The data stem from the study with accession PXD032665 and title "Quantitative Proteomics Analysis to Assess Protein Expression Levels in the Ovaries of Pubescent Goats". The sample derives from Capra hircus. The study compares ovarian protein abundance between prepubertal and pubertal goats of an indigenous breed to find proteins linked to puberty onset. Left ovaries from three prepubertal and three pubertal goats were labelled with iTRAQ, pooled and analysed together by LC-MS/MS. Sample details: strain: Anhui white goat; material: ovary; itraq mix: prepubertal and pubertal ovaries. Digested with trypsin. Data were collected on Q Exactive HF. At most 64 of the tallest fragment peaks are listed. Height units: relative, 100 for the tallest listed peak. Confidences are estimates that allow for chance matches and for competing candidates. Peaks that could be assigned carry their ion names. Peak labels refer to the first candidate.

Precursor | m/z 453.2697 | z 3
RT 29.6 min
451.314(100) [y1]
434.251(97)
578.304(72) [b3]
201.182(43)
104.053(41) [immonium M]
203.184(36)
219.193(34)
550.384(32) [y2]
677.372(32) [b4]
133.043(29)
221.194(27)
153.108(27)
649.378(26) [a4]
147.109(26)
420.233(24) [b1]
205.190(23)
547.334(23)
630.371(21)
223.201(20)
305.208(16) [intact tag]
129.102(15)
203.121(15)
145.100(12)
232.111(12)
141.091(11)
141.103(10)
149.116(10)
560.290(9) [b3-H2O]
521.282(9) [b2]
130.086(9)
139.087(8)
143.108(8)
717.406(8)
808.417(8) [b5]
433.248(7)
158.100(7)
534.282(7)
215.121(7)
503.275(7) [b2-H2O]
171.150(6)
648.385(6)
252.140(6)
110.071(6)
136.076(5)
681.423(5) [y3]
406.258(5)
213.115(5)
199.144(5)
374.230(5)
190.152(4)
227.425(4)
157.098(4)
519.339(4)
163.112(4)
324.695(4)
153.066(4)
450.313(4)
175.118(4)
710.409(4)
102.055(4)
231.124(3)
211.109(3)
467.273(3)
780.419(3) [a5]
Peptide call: (itraq8)-DTGVMVK(itraq8), very high
Matched intensity: 37%